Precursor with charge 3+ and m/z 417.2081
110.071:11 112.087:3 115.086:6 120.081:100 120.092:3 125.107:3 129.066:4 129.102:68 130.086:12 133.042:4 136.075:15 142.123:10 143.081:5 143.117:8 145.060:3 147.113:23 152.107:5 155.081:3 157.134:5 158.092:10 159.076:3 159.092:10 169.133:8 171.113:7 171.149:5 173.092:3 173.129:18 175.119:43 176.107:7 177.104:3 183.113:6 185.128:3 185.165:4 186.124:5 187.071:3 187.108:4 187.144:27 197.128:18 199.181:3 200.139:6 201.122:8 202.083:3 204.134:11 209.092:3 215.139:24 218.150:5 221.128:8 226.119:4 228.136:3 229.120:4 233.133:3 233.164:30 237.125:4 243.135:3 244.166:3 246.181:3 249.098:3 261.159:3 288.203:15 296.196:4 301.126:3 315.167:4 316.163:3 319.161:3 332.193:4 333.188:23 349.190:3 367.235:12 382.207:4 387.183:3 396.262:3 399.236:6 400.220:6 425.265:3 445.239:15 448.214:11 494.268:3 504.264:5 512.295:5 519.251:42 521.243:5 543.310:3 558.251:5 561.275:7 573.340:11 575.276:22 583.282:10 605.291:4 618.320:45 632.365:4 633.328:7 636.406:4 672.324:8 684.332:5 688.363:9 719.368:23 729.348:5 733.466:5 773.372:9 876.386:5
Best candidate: KSGGFTC(cam)SHLR, very high
PTMs: carbamidomethylation on C7; Chemical formula: C52H84N18O16S; Calculated monoisotopic mass: 1248.6033 Da; Cleavages seen: 6 of 10
Peak annotations: 175.119 -> y1, 288.203 -> y2, 425.265 -> y3, 512.295 -> y4, 672.324 -> y5, 773.372 -> y6, 158.092 -> y1-NH3, 202.083 -> int(SGG), 110.071 -> H immonium, 112.087 -> R-NH3 immonium, 120.081 -> F immonium, 133.042 -> C(cam) immonium

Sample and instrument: Ex vivo fecal microbiota cultured with drugs; proteins trypsin-digested; label-free nanoLC-MS/MS on C18 tip column, 1 h gradient, Orbitrap Exploris 480, DDA top-15 HCD. Recorded for this sample: organism: human gut metagenome; material: feces (ex vivo cultured gut microbiota). The digesting enzyme was trypsin. Note that the data were acquired on Orbitrap Exploris 480 with HCD fragmentation.